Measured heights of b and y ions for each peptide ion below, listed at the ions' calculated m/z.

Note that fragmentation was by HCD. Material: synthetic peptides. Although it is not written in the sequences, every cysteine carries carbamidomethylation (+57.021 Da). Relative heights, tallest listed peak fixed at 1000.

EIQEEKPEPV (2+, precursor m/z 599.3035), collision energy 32
215.139 [1000] = y2
243.134 [30] = b2
441.234 [130] = y4
500.235 [20] = b4
569.329 [100] = y5
698.372 [90] = y6
827.415 [160] = y7
955.473 [90] = y8
983.468 [40] = b8

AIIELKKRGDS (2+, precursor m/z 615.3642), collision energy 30
106.050 [30] = y1
185.128 [360] = b2
298.213 [190] = b3
402.240 [90] = y7(2+)
427.255 [290] = b4
434.199 [140] = y4
466.762 [230] = y8(2+)
476.819 [100] = b8(2+)
523.304 [1000] = y9(2+)
562.294 [270] = y5
562.843 [440] = b10(2+)
579.846 [120] = y10(2+)
690.389 [420] = y6
803.473 [330] = y7
932.516 [440] = y8
1045.600 [360] = y9

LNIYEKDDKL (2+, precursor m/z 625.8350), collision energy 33
132.102 [20] = y1
228.134 [1000] = b2
260.197 [90] = y2
341.218 [120] = b3
375.224 [110] = y3
455.729 [60] = y7(2+)
490.251 [70] = y4
512.271 [70] = y8(2+)
560.288 [30] = b9(2+)
569.293 [80] = y9(2+)
618.346 [170] = y5
747.388 [150] = y6
876.446 [50] = b7
910.452 [530] = y7
1023.536 [200] = y8
1137.579 [80] = y9

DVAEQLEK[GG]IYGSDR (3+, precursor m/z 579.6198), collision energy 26
175.119 [50] = y1
215.103 [280] = b2
286.140 [80] = b3
290.146 [30] = y2
299.135 [90] = y5(2+)
377.178 [50] = y3
415.182 [30] = b4
434.199 [450] = y4
476.746 [90] = y7(2+)
514.256 [40] = b8(2+)
597.263 [790] = y5
597.809 [60] = y9(2+)
656.325 [50] = b6
661.839 [80] = y10(2+)
710.347 [210] = y6
726.360 [130] = y11(2+)
761.878 [1000] = y12(2+)
785.368 [70] = b7
952.485 [90] = y7
1027.505 [130] = b8
1081.527 [100] = y8
1140.589 [60] = b9
1194.611 [50] = y9

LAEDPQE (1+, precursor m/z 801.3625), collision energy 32
185.128 [90] = b2
276.119 [100] = y2
314.171 [30] = b3
373.172 [1000] = y3
429.198 [100] = b4
488.199 [110] = y4
526.251 [40] = b5
654.309 [30] = b6

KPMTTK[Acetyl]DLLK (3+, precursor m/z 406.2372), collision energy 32
147.113 [1000] = y1
226.155 [345] = b2
260.197 [631] = y2
329.710 [83] = y5(2+)
357.195 [286] = b3
373.281 [333] = y3
458.243 [226] = b4
488.308 [869] = y4
559.291 [191] = b5
658.413 [405] = y5
759.461 [143] = y6
844.423 [179] = b7

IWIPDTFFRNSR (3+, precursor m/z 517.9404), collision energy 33
175.119 [20] = y1
300.171 [300] = b2
464.243 [300] = y7(2+)
521.757 [50] = y8(2+)
570.283 [1000] = y9(2+)
626.825 [700] = y10(2+)
719.865 [250] = y11(2+)
1139.559 [10] = y9

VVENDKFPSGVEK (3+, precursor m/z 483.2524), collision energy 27
147.113 [50] = y1
199.144 [270] = b2
276.155 [60] = y2
308.669 [240] = y6(2+)
328.187 [20] = b3
343.179 [10] = b6(2+)
375.224 [10] = y3
382.203 [10] = y7(2+)
416.714 [10] = b7(2+)
432.245 [70] = y4
442.230 [10] = b4
503.764 [40] = y9(2+)
519.277 [150] = y5
560.785 [60] = y10(2+)
616.330 [1000] = y6
625.307 [100] = y11(2+)
674.841 [130] = y12(2+)
685.352 [40] = b6
763.398 [170] = y7
832.420 [40] = b7
1120.563 [20] = y10

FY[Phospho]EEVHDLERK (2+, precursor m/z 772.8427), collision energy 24
147.113 [90] = y1
303.214 [370] = y2
391.105 [200] = b2
520.148 [390] = b3
545.341 [610] = y4
577.794 [170] = y9(2+)
649.191 [640] = b4
660.367 [460] = y5
699.790 [910] = b10(2+)
748.259 [410] = b5
797.426 [1000] = y6
885.318 [350] = b6
896.495 [380] = y7
1000.345 [550] = b7
1025.537 [200] = y8
1242.471 [360] = b9

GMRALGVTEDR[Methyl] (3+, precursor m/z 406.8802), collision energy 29
189.135 [290] = y1
267.630 [90] = y4(2+)
304.162 [390] = y2
345.170 [80] = b3
393.718 [20] = b8(2+)
416.207 [100] = b4
433.204 [440] = y3
515.786 [40] = y9(2+)
529.292 [120] = b5
534.252 [1000] = y4
586.313 [890] = b6
633.320 [40] = y5
685.381 [210] = b7
690.342 [100] = y6

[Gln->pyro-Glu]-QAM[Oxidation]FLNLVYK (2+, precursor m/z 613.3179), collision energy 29
147.113 [130] = y1
310.176 [380] = y2
330.112 [1000] = b3
409.245 [130] = y3
477.180 [240] = b4
522.329 [90] = y4
590.264 [100] = b5
636.372 [460] = y5
704.307 [40] = b6
749.456 [350] = y6
817.391 [180] = b7
896.524 [350] = y7
916.460 [10] = b8

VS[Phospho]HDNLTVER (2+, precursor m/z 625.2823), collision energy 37
175.119 [450] = y1
304.162 [120] = y2
403.230 [120] = y3
492.249 [140] = y8(2+)
504.278 [470] = y4
617.362 [290] = y5
731.405 [680] = y6
846.432 [1000] = y7
983.490 [40] = y8

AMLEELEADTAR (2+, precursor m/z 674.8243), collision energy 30
175.119 [100] = y1
203.085 [680] = b2
246.156 [30] = y2
316.169 [210] = b3
347.204 [220] = y3
445.212 [110] = b4
462.231 [170] = y4
517.243 [10] = y9(2+)
533.268 [480] = y5
573.786 [30] = y10(2+)
574.254 [80] = b5
639.306 [10] = y11(2+)
662.310 [810] = y6
687.338 [30] = b6
775.394 [770] = y7
816.381 [10] = b7
887.418 [50] = b8
904.437 [990] = y8
1033.480 [1000] = y9
1146.564 [500] = y10